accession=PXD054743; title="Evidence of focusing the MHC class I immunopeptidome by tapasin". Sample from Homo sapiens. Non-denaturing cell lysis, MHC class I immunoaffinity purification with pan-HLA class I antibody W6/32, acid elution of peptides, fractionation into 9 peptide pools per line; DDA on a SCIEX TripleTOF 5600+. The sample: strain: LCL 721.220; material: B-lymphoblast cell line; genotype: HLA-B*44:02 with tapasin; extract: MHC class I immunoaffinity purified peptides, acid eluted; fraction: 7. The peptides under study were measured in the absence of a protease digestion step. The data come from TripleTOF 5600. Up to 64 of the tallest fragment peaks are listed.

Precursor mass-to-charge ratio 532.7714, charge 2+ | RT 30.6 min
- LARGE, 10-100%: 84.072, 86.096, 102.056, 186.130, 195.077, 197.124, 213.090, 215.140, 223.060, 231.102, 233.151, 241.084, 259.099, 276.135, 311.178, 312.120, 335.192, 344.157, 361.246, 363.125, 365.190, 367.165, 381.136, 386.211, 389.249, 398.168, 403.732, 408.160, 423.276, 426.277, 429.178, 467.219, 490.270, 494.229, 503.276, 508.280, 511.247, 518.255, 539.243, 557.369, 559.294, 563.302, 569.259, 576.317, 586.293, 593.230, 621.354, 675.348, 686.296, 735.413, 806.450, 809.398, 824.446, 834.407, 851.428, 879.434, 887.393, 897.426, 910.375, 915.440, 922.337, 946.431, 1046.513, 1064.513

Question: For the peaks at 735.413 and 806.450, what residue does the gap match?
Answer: The two peaks differ by 71.037; this matches alanine (A), residue mass 71.037.

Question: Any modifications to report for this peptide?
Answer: Yes. Modification(s): oxidation on M6.

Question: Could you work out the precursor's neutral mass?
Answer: Using (m/z − 1.00728) × 2, the mass is 1063.528 Da.

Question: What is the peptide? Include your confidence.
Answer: EEANLM[Oxidation]KTL
Match confidence: very strong

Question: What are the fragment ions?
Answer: 86.096 Imm-L/I | 102.056 a1 | 215.140 y2-H2O | 231.102 a2 | 233.151 y2 | 241.084 b2-H2O | 312.120 b3-H2O | 361.246 y3 | 403.732 y7++ | 467.219 b8++ | 490.270 y4-H2O | 508.280 y4 | 539.243 b5-H2O | 557.369 y5-CH4SO | 621.354 y5 | 686.296 b6-H2O | 735.413 y6 | 806.450 y7 | 915.440 b8-H2O